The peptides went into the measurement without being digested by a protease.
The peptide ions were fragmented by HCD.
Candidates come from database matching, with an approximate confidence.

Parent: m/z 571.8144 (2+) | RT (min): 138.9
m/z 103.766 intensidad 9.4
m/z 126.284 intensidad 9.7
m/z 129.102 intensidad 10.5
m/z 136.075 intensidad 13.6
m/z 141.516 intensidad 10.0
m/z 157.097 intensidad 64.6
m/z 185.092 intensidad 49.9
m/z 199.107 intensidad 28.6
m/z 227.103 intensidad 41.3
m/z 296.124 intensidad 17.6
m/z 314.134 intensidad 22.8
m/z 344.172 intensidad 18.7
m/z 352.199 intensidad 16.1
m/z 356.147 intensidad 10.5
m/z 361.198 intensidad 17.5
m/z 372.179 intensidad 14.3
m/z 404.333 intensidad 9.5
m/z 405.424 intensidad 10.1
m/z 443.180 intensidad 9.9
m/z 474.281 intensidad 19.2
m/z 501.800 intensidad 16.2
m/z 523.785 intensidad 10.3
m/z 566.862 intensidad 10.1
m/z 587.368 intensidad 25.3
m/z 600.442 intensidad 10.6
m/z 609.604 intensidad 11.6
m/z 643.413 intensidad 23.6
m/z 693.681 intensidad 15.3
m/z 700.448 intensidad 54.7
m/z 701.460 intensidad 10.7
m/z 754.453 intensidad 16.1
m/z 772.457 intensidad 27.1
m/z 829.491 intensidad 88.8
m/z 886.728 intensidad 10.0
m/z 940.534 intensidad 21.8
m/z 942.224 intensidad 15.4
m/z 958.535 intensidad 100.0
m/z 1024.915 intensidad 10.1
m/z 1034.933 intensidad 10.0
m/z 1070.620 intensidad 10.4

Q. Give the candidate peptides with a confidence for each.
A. SPEELLLRW, 0.99

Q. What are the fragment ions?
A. y2 (361.20), y3 (474.28), y4 (587.37), y5 (700.45), y6 (829.49), y7 (958.54), b2 (185.09), b3 (314.13), b4 (443.18), y2-NH3 (344.17), y7-H2O (940.53), b3-H2O (296.12), a2 (157.10), int. PE-CO (199.11), int. PE (227.10), int. PEE (356.15), int. EEL (372.18)